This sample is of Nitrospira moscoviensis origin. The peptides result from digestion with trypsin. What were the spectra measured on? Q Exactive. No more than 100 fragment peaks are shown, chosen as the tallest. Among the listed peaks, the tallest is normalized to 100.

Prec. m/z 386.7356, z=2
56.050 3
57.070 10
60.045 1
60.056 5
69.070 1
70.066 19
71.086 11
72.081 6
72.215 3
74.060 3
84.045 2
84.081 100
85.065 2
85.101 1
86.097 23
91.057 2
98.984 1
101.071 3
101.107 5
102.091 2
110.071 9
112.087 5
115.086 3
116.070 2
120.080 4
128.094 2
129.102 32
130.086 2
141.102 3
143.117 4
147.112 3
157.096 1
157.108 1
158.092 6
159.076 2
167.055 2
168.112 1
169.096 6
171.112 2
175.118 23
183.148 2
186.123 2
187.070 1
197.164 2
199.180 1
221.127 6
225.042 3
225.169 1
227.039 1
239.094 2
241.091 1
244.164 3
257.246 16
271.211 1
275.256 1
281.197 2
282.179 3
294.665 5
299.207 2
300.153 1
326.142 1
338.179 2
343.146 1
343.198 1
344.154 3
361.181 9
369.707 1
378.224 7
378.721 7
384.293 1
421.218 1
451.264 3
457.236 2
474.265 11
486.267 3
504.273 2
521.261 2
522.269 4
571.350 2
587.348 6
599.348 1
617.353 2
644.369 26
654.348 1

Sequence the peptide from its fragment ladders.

Precursor m/z = 386.7356, charge = 2+, neutral mass = 771.457 Da.

Beginning at water plus a proton (19.018), read the y ions from the C-terminus:
y1 175.118: +156.100 = R
y ion 361.181: +186.063 = possibly W, or A + D, or E + G (order not shown)
y ion 474.265: +113.084 = L/I
y ion 587.348: +113.083 = L/I
y ion 644.369: +57.021 = G
MH+ - last y ion: 128.09 = K

b ladder, starting at 1.007 for a proton, read from the N-terminus:
b2 186.123: +185.116 = possibly G + K (order not shown)
b3 299.207: +113.084 = L/I

That gives KGLL[186.063]R; these steps do not settle the rest. Read L as L or I.

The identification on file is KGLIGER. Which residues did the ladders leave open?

GE weighs 186.064, for the gap of 186.063.
The whole peptide comes to 771.460 Da, against 771.457 measured.

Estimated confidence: 99%
Fragment annotation: {"imm. E-H2O": 84.045, "imm. K-NH3": 84.081, "imm. L/I": 86.097, "a(1)": 101.107, "imm. R-NH3": 112.087, "y(1)-H2O": 157.108, "y(1)-NH3": 158.092, "b(2)-H2O": 168.112, "b(2)-NH3": 169.096, "y(1)": 175.118, "b(2)": 186.123, "a(3)": 271.211, "b(3)-H2O": 281.197, "b(3)-NH3": 282.179, "b(3)": 299.207, "internal-IGE": 300.153, "y(3)-NH3": 344.154, "y(3)": 361.181, "p-NH3 2+": 378.224, "y(4)-NH3": 457.236, "y(4)": 474.265, "y(5)": 587.348, "y(6)": 644.369}